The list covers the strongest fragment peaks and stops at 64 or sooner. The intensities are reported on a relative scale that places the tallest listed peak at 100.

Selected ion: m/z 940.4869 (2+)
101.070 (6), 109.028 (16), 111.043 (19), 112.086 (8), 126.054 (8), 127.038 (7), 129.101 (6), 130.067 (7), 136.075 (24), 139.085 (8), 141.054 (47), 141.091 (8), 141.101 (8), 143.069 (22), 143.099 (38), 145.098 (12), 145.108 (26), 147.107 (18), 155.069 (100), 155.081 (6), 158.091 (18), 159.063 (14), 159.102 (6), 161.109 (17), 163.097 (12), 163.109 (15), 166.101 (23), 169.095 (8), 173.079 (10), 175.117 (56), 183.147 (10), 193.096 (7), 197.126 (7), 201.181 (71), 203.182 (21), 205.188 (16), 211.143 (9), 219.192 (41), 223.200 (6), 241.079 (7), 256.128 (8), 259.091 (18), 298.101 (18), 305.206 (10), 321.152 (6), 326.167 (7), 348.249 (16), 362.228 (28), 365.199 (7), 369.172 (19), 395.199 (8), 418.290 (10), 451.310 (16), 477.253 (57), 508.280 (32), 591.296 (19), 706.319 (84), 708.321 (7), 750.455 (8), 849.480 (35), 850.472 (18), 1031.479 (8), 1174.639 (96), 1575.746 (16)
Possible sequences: {"(itraq8)-GDNDPIDVIEIGYR": "secure, 99%"}
Modified residues: an iTRAQ 8-plex tag on the N-terminus | Calculated mass: 1878.9630 Da | Explained intensity: 37% | Cleavages seen: 8 of 13 | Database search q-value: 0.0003 | Order not fixed by the main ion series: P5-D7, V8-E10, G12-Y13
Fragment annotation:
101.070 6 none
109.028 16 none
111.043 19 none
112.086 8 immonium R-NH3
126.054 8 none
127.038 7 none
129.101 6 none
130.067 7 none
136.075 24 immonium Y
139.085 8 none
141.054 47 none
141.091 8 none
141.101 8 none
143.069 22 none
143.099 38 none
145.098 12 none
145.108 26 none
147.107 18 none
155.069 100 none
155.081 6 none
158.091 18 y1-NH3
159.063 14 none
159.102 6 none
161.109 17 none
163.097 12 none
163.109 15 none
166.101 23 none
169.095 8 none
173.079 10 none
175.117 56 y1
183.147 10 none
193.096 7 none
197.126 7 none
201.181 71 none
203.182 21 none
205.188 16 none
211.143 9 none
219.192 41 none
223.200 6 none
241.079 7 none
256.128 8 none
259.091 18 none
298.101 18 none
305.206 10 intact tag
321.152 6 y2-NH3
326.167 7 internal-DPI
348.249 16 none
362.228 28 b1
365.199 7 none
369.172 19 none
395.199 8 y3
418.290 10 none
451.310 16 none
477.253 57 b2
508.280 32 y4
591.296 19 b3
706.319 84 b4
708.321 7 none
750.455 8 none
849.480 35 y7
850.472 18 none
1031.479 8 b7
1174.639 96 y10
1575.746 16 none

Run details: Sample from Drosophila melanogaster. The study asks how Wolbachia (wMel) infection changes the phosphoproteome of the male reproductive system of Drosophila melanogaster, in relation to spermatogenesis. Male reproductive systems from Wolbachia-infected flies and uninfected (Wolbachia-free) flies were compared in three biological replicates each using iTRAQ labelling and phosphopeptide enrichment. Sample conditions: material: male reproductive system (testis, accessory gland, ejaculatory duct, ejaculatory bulb); extract: TiO2 phosphopeptide enrichment; mixed conditions: Wolbachia wMel-infected and uninfected males, 3 replicates each. Proteolysis was carried out with trypsin. These are HCD spectra acquired on Q Exactive HF.